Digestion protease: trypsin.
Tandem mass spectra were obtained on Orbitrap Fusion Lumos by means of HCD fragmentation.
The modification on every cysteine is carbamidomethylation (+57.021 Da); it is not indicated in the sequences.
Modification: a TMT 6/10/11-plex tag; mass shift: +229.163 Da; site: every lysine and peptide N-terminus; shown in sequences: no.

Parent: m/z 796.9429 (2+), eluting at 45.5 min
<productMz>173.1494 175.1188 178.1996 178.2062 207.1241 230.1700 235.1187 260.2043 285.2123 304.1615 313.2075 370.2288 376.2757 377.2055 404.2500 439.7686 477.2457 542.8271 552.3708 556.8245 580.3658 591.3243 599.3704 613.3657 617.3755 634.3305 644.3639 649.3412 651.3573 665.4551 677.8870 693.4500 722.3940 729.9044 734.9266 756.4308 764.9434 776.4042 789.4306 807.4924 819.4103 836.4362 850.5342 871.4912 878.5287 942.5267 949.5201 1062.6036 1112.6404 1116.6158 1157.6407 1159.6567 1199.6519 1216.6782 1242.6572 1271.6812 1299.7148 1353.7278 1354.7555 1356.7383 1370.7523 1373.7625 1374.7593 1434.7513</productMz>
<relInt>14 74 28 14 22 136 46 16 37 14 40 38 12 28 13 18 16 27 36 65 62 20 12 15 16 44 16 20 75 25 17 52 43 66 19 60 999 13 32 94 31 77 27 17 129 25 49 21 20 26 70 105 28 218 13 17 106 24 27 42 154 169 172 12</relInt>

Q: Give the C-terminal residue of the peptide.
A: The residue is arginine (R).

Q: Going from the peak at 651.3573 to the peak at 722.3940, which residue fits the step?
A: The difference is 71.0367, which corresponds to alanine (A), residue mass 71.0371.

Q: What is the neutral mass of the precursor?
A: Result 1591.871 Da; calc: (m/z − 1.00728) × 2.

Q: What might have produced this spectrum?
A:
1. M[Oxidation]GPLINAPHLER	high, 99%

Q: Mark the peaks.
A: precursor-64(2+) 764.9434, y11 1216.6782, cleaved tag 230.1700, b7-64 878.5287, y10 1159.6567, b6-64 807.4924, y7 836.4362, y5 651.3573, y1 175.1188, b4-64 580.3658, b5-64 693.4500, y8 949.5201, y5-17 634.3305, y6 722.3940, b2-64 370.2288, y7-17 819.4103, y11-17 1199.6519, b1 377.2055, b7 942.5267, y9 1062.6036, b9-64 1112.6404, b6 871.4912, b4 644.3639, PHLE internal 477.2457, y2 304.1615

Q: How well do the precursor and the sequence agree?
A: Using the theoretical m/z of 796.9426, one obtains an error of +0.3 ppm.